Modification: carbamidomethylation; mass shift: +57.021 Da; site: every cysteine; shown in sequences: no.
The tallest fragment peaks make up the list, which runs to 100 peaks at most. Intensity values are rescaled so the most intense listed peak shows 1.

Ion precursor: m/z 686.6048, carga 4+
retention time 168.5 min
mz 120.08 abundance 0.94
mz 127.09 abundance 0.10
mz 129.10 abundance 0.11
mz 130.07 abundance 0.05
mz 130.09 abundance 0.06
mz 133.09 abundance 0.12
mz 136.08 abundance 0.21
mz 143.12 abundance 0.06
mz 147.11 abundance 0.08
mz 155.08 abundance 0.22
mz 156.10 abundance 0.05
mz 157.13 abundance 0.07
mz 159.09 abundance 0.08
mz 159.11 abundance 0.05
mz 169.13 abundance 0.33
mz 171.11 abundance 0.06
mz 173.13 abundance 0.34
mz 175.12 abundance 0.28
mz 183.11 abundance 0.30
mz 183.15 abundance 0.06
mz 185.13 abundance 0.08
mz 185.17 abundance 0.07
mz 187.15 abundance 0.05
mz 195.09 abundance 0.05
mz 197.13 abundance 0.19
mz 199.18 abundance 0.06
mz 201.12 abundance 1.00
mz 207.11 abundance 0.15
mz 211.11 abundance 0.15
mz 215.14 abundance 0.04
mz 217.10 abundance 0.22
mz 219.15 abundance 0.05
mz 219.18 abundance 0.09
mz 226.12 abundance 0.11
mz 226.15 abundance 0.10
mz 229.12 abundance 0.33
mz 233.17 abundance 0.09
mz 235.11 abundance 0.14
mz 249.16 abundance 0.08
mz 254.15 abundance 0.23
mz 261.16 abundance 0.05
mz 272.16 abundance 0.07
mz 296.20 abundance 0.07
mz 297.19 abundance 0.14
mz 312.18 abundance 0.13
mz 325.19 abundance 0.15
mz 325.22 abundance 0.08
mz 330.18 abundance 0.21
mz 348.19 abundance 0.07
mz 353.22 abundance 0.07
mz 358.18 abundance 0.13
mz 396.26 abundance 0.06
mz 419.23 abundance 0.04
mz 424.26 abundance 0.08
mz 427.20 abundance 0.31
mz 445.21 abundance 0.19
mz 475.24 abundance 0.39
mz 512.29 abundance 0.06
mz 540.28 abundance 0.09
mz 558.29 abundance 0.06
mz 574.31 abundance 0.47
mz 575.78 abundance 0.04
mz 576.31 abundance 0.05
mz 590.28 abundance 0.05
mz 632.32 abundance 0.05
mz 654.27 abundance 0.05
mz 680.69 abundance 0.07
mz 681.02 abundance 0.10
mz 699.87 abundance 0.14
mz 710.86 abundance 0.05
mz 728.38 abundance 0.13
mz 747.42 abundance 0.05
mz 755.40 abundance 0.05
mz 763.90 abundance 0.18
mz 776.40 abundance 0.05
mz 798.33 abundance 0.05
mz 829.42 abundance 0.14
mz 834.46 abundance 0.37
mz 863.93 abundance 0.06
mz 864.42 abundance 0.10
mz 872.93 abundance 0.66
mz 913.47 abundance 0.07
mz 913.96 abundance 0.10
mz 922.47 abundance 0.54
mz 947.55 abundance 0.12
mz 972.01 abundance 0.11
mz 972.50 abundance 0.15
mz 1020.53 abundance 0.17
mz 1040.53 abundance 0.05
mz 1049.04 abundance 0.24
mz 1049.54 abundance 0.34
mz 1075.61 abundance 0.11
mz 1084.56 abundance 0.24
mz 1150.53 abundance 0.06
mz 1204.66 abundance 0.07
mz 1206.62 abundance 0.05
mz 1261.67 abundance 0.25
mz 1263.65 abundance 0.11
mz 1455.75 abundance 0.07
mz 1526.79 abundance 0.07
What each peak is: 175.12 (y1 +R), 312.18 (y2 +H), 475.24 (y3 +Y), 574.31 (y4 +V), 834.46 (y6 +FI), 947.55 (y7 +L), 1075.61 (y8 +Q), 1204.66 (y9 +E), 1261.67 (y10 +G), 699.87 (y11++ +H), 1455.75 (y12 +G), 728.38 (y12++), 1526.79 (y13 +A), 763.90 (y13++), 829.42 (y14++ +M), 872.93 (y15++ +S), 922.47 (y16++ +V), 972.01 (y17++ +V), 1020.53 (y18++ +P), 680.69 (y18+++), 1049.04 (y19++ +G), 1084.56 (y20++ +A), 229.12 (b2 +EV), 576.31 (b5 +FSL), 863.93 (y15-H2O++), 864.42 (y15-NH3++), 913.47 (y16-H2O++), 913.96 (y16-NH3++), 1040.53 (y19-NH3++), 211.11 (b2-H2O), 358.18 (b3-H2O), 445.21 (b4-H2O), 558.29 (b5-H2O), 201.12 (a2), 348.19 (a3), 127.09 (internal GP-CO), 155.08 (internal GP), 157.13 (internal LA-CO), 169.13 (internal PV-CO), 185.13 (internal LA), 195.09 (internal GH), 197.13 (internal PV), 207.11 (internal FS-CO), 217.10 (internal FS-H2O), 226.12 (internal AGP), 233.17 (internal LF-CO), 235.11 (internal FS), 254.15 (internal GPV), 261.16 (internal LF), 272.16 (internal SLA), 296.20 (internal PVV), 325.19 (internal AGPV), 353.22 (internal GPVV), 419.23 (internal FSLA), 120.08 (immonium F), 136.08 (immonium Y), 681.02 (y18+++ isotope), 972.50 (y17++ isotope), 1049.54 (y19++ isotope)
Peptide call: EVFSLAGPVVSMAGHGEQLFIVYHR
Assignment confidence: firm, 99%
Modified residues: none
From protein: WD repeat and HMG-box DNA-binding protein 1 (WDHD1, O75717)
Protein positions: 565-589
Species: Homo sapiens
Neutral mass: 2742.390 Da
Stretches of unproven order: E1-V2, F3-L5, F20-I21

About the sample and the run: The biological material was derived from Homo sapiens. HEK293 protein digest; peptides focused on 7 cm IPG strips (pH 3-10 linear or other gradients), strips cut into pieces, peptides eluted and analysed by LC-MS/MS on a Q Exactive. Sample conditions: run type: fraction series; strain: HEK293; material: cells; dose: 250 µg peptide; fraction: 06. Digestion was done with trypsin. The peptide ions were fragmented by HCD.